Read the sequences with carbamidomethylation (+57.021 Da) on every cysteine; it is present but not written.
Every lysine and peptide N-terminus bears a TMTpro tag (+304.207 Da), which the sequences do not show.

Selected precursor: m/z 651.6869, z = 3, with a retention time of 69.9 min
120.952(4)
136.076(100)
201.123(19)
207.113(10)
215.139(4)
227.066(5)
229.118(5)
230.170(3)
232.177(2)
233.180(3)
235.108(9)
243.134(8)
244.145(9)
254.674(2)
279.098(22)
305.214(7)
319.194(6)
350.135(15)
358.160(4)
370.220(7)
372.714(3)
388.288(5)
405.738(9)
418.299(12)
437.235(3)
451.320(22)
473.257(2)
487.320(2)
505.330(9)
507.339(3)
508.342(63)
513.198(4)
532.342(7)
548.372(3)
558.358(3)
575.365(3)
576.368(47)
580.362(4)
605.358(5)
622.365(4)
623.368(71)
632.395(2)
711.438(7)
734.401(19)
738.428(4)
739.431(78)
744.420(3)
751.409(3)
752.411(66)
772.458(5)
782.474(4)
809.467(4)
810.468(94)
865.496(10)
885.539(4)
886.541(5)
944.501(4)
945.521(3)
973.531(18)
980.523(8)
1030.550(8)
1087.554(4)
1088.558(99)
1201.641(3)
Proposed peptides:
1. LSAYAYDIEDGK (prob. 0.99)
Intensity explained: 87%
Bonds covered: 11 of 11
From protein: [F-actin]-monooxygenase MICAL3 (Mical3, Q8CJ19)
Species: Mus musculus
Order taken from the database: none
Annotated peaks: {"Y immonium": 136.076, "int DI-CO": 201.123, "int AY-CO": 207.113, "int IE-CO": 215.139, "int DI": 229.118, "int AY": 235.108, "int IE": 243.134, "y2^2": 254.674, "int YD": 279.098, "intact tag": 305.214, "int AYD": 350.135, "int DIE": 358.160, "b1": 418.299, "y1": 451.320, "b2-H2O": 487.320, "b2": 505.330, "y2": 508.342, "int YAYD": 513.198, "a3": 548.372, "b3-H2O": 558.358, "b3": 576.368, "y3-H2O": 605.358, "y3": 623.368, "a4": 711.438, "y4-H2O": 734.401, "b4": 739.431, "y4": 752.411, "a5": 782.474, "b5": 810.468, "y5": 865.496, "b6": 973.531, "y6": 980.523, "b7": 1088.558, "b8": 1201.641}

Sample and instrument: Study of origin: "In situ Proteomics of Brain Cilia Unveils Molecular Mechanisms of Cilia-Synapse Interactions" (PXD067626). Species of origin: Mus musculus. Conditions of this sample: extract: streptavidin-enriched biotinylated proteins; fraction: fraction 4. Proteolysis: trypsin. Fragmentation = HCD.